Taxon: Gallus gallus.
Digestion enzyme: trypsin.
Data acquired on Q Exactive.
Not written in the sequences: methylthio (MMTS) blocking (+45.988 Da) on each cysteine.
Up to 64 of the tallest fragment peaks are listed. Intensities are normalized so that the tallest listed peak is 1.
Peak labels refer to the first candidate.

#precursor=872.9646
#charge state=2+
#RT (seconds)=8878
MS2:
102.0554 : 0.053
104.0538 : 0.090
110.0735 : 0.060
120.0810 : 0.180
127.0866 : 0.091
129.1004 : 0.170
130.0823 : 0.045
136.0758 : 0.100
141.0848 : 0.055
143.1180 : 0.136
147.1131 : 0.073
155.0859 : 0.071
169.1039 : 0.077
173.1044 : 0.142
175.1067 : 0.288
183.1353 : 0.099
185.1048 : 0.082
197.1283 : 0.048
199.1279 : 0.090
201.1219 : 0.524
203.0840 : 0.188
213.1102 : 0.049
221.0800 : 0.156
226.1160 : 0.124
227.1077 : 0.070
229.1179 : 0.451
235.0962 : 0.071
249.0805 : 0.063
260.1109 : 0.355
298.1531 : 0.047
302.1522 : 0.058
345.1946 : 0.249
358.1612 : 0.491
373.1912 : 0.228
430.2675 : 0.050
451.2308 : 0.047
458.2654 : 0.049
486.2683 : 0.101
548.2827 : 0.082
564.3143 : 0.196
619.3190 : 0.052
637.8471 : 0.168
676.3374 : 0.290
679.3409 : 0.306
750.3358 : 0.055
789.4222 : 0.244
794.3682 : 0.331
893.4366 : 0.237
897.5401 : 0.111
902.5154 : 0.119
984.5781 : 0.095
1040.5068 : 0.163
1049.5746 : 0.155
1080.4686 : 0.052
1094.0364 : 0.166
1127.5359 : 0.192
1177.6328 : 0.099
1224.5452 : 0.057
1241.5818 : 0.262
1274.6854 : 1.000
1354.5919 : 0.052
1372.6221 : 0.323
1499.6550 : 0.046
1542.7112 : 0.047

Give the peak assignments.
548.28 is y6, 619.32 is y7, 676.34 is y8, 789.42 is y9, 1049.57 is y11, 1177.63 is y13, 1274.69 is y14, 637.85 is y14++, 229.12 is b2, 358.16 is b3, 201.12 is a2, 486.27 is int(PGAFI), 102.06 is imm E, 120.08 is imm F

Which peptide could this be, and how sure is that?
DIELPGAFILGAGAASSR
Reliability: high, 99%
Not ruled out: n/a